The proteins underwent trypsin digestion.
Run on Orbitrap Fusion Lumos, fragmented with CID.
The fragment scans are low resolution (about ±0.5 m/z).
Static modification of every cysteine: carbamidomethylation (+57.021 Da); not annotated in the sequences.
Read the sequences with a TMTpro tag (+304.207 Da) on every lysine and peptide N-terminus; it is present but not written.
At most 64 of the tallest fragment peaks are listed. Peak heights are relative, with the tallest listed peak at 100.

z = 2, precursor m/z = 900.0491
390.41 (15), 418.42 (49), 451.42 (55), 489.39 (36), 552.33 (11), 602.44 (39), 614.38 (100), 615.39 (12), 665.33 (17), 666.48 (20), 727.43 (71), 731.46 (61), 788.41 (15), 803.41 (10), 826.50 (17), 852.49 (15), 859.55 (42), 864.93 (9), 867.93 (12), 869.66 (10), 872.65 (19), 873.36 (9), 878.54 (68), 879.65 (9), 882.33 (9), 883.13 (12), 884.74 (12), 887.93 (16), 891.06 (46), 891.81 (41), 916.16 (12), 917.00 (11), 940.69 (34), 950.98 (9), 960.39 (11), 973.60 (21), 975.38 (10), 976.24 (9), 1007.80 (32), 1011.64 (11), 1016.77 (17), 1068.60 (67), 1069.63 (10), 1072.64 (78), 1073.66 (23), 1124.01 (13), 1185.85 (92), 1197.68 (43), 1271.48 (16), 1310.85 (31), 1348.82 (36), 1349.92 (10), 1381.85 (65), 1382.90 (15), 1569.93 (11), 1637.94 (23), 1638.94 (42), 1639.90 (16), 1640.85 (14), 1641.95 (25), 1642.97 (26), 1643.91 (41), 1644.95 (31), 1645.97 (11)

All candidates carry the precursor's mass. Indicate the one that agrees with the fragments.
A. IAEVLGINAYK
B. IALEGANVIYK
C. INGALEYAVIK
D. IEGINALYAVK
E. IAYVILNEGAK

Option: B; peptide: IALEGANVIYK.

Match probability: 0.99
Peak identities:
451.42 → y1
614.38 → y2
727.43 → y3
826.50 → y4
940.69 → y5
1011.64 → y6
1068.60 → y7
1197.68 → y8
1310.85 → y9
1381.85 → y10
418.42 → b1
489.39 → b2
602.44 → b3
731.46 → b4
788.41 → b5
859.55 → b6
973.60 → b7
1072.64 → b8
1185.85 → b9
1348.82 → b10
390.41 → a1
891.06 → p-18^2
615.39 → y2 M+1
1069.63 → y7 M+1
1073.66 → b8 M+1
1349.92 → b10 M+1
1382.90 → y10 M+1